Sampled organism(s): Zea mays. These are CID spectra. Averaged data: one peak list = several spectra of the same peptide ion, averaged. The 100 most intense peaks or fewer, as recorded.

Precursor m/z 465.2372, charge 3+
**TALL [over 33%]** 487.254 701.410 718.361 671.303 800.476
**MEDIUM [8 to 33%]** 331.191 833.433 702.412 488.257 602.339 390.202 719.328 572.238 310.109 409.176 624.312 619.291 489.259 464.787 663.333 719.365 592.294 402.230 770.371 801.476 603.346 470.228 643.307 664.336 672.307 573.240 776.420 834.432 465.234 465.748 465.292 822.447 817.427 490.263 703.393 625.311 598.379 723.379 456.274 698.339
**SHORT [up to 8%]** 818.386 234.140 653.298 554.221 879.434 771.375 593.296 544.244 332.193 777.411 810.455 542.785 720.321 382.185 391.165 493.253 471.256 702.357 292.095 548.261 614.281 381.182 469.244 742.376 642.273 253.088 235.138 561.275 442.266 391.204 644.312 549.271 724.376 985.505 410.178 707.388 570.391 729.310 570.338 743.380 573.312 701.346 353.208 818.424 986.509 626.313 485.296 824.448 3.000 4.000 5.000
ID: GDHVYVVHPSAGR
Match confidence: 99%
Formula: C61H92N20O18 | Monoisotopic mass: 1392.6898 Da | Cleavages seen: 7 of 12
Peak labels: y5 = 487.254, b6 = 671.303, y5 iso1 = 488.257, y4 = 390.202, b5 = 572.238, b3 = 310.109, b4 = 409.176, y6 = 624.312, b7 = 770.371, y5-NH3 = 470.228, a6 = 643.307, b6 iso1 = 672.307, b5 iso1 = 573.240, precursor³⁺ = 465.234, y8 = 822.447, y6 iso1 = 625.311, y7 = 723.379, b6-H2O = 653.298, b5-H2O = 554.221, b7 iso1 = 771.375, a5 = 544.244, y10²⁺ = 542.785, b4-H2O = 391.165, y9²⁺ = 493.253, b3-H2O = 292.095, a4 = 381.182, y5-H2O = 469.244, a7 = 742.376, int DH = 253.088, y4 iso1 = 391.204, a6 iso1 = 644.312, y7 iso1 = 724.376, y9 = 985.505, b4 iso1 = 410.178, a7 iso1 = 743.380, y9 iso1 = 986.509, y6 iso2 = 626.313